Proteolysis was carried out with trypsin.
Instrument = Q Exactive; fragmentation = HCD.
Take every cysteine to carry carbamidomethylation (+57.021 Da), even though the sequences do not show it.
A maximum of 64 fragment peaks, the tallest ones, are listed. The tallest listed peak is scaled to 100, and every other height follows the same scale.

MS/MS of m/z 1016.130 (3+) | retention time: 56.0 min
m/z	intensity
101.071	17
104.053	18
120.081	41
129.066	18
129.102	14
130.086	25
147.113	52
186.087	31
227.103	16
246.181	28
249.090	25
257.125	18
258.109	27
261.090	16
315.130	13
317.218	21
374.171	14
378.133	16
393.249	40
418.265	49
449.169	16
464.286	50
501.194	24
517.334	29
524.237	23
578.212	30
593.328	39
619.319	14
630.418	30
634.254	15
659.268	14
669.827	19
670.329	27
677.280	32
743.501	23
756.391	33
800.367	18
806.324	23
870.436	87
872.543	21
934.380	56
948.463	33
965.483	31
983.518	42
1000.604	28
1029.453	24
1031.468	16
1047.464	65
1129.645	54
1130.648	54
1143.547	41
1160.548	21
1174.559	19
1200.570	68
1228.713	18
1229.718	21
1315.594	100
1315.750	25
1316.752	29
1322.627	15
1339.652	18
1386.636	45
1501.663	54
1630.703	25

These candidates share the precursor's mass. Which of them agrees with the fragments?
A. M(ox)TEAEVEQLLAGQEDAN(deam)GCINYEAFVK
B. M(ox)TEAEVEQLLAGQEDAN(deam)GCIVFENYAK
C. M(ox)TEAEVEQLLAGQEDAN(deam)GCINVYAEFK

A

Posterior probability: 0.99
Fragment annotation:
147.11	y1 +K
246.18	y2 +V
393.25	y3 +F
464.29	y4 +A
593.33	y5 +E
756.39	y6 +Y
870.44	y7 +N
983.52	y8 +I
1143.55	y9 +C
1200.57	y10 +G
1315.59	y11 +N(deam)
1386.64	y12 +A
1501.66	y13 +D
1630.70	y14 +E
249.09	b2 +M(ox)T
378.13	b3 +E
449.17	b4 +A
578.21	b5 +E
677.28	b6 +V
806.32	b7 +E
934.38	b8 +Q
1047.46	b9 +L
1160.55	b10 +L
129.10	y1-H2O
130.09	y1-NH3
659.27	b6-H2O
1029.45	b9-H2O
129.07	internal AG
186.09	internal GQ
257.13	internal AGQ
258.11	internal EQ
315.13	internal GQE
101.07	imm(Q)
104.05	imm(M)
120.08	imm(F)